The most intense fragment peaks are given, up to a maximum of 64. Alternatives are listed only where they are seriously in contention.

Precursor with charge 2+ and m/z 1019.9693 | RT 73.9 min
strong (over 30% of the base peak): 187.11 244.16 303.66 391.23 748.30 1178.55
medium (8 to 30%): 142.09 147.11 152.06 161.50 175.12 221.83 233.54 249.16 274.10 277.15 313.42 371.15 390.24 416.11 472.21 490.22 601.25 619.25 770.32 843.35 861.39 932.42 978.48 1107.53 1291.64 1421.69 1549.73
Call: SDK(cm)TEEIAEEEETVFPK
Probability: 70%
Measured neutral mass: 2037.924 Da
Labelled peaks: y1 = 147.11, y2 = 244.16, b3-H2O = 371.15, y3 = 391.23, b4-H2O = 472.21, b4 = 490.22, b5-H2O = 601.25, b5 = 619.25, b6 = 748.30, b7 = 861.39, b8 = 932.42, y8 = 978.48, y9 = 1107.53, y10 = 1178.55, y11 = 1291.64, y13 = 1549.73

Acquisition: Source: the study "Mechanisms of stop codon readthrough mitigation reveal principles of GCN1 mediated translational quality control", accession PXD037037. Species in the dataset: Caenorhabditis elegans and Homo sapiens. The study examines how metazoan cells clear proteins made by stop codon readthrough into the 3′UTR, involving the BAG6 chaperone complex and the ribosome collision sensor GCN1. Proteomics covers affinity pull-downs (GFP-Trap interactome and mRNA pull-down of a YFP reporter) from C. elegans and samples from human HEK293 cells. Proteolysis was carried out with trypsin. Fragment spectra were generated by HCD and measured on Q Exactive HF.